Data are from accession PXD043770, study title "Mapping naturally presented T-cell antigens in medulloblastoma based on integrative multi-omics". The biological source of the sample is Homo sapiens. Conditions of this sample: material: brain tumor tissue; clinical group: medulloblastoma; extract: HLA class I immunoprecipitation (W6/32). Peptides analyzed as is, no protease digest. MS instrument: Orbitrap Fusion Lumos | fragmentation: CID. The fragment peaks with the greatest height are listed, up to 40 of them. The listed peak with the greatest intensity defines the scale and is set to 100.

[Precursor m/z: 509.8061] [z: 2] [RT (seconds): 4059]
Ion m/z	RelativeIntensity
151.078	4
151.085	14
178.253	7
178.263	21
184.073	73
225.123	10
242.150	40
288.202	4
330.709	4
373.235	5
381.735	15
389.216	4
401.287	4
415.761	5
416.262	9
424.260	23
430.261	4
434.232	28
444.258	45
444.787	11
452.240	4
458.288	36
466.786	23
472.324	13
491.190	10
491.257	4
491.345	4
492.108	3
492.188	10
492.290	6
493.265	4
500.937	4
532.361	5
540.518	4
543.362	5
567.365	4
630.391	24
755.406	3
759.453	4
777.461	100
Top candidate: LQFSAALRL 0.99
Chemical formula: C47H79N13O12
Calculated mass: 1017.5971 Da
Share of listed intensity explained: 43%
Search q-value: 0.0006
Neutral mass: 1017.598 Da
Residues the ladder does not order: L1-Q2
Annotated peaks:
m/z 225.123: b2-NH3
m/z 242.150: b2
m/z 288.202: y2
m/z 389.216: b3
m/z 401.287: y3
m/z 444.258: b8++
m/z 472.324: y4
m/z 543.362: y5
m/z 630.391: y6
m/z 759.453: y7-H2O
m/z 777.461: y7